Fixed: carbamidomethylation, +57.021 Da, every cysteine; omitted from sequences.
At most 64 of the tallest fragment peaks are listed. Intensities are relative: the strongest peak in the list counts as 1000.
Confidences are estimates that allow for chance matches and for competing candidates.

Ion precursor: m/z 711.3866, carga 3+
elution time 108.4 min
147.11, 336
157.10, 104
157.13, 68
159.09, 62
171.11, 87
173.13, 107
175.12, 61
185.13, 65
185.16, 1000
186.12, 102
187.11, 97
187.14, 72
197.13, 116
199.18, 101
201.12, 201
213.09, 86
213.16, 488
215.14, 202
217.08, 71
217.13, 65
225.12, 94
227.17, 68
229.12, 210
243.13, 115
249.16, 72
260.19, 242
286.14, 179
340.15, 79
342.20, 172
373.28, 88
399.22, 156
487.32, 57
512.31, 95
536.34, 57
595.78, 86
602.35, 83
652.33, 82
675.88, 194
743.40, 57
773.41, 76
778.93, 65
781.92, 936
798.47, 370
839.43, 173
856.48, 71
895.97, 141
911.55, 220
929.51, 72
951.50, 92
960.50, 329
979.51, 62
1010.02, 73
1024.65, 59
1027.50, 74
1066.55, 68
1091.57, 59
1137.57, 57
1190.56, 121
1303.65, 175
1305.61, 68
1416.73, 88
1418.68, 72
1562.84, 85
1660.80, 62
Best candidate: IVELDPDTSVERELYLIK (almost certain, 99%)
Elemental formula: C96H158N22O32
Monoisotopic mass: 2131.1413 Da
Mass error: -1.5 ppm
Share of listed intensity explained: 61%
Cleavages seen: 10 of 17
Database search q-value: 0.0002
Measured neutral mass: 2131.138 Da
Residues whose order the peaks leave open: P6-D7, T8-L14
Peak annotations: 147.11 (y1); 185.16 (a2); 187.11 (internal SV); 187.14 (y3²⁺); 199.18 (internal LI-CO); 201.12 (internal VE-CO); 213.09 (internal DP); 213.16 (b2); 215.14 (internal EL-CO); 217.08 (internal DT); 225.12 (internal EL-H2O); 227.17 (internal LI); 229.12 (internal VE); 243.13 (internal EL); 260.19 (y2); 342.20 (b3); 373.28 (y3); 536.34 (y4); 675.88 (y11²⁺); 781.92 (y13²⁺); 839.43 (y14²⁺); 895.97 (y15²⁺); 951.50 (y16-H2O²⁺); 960.50 (y16²⁺); 1010.02 (y17²⁺); 1562.84 (y13)

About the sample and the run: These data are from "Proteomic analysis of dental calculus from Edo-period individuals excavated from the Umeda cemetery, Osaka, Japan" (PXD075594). Sample conditions: organism: Homo sapiens; material: dental calculus (archaeological). The protease used was trypsin. Data were collected with HCD fragmentation on Q Exactive Plus.